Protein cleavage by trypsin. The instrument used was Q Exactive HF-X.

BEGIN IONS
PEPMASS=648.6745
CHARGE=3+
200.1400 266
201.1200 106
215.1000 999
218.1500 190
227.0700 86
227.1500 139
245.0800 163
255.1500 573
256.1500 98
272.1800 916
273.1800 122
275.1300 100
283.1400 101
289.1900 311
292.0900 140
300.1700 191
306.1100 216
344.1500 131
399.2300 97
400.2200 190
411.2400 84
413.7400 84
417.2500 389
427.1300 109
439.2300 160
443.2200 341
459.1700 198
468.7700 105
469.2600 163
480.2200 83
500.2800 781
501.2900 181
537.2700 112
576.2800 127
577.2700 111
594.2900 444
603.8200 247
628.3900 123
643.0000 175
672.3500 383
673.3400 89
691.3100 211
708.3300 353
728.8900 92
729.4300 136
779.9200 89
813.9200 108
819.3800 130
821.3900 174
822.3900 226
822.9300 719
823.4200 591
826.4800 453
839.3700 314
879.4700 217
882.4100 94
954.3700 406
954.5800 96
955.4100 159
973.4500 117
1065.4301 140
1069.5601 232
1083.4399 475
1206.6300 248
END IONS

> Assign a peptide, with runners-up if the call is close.
WLSTIHHDQPTKPLDR (prob. 99%)

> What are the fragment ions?
- 272.1800: a2
- 300.1700: b2
- 413.7400: y7++
- 439.2300: int STIH
- 468.7700: y8-H2O++
- 469.2600: y8-NH3++
- 500.2800: y4
- 603.8200: y10++
- 628.3900: y5
- 643.0000: prec-NH3+++
- 672.3500: y11++
- 728.8900: y12++
- 729.4300: y6
- 813.9200: y14-H2O++
- 822.9300: y14++
- 826.4800: y7
- 879.4700: y15++
- 1069.5601: y9
- 1206.6300: y10

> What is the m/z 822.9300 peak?
m/z 822.9300: y14++, the last 14 residues (STIHHDQPTKPLDR), charge 2+.

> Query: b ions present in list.
b2.

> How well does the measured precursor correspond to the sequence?
The mass error is +0.2 ppm, as the calculated m/z is 648.6744.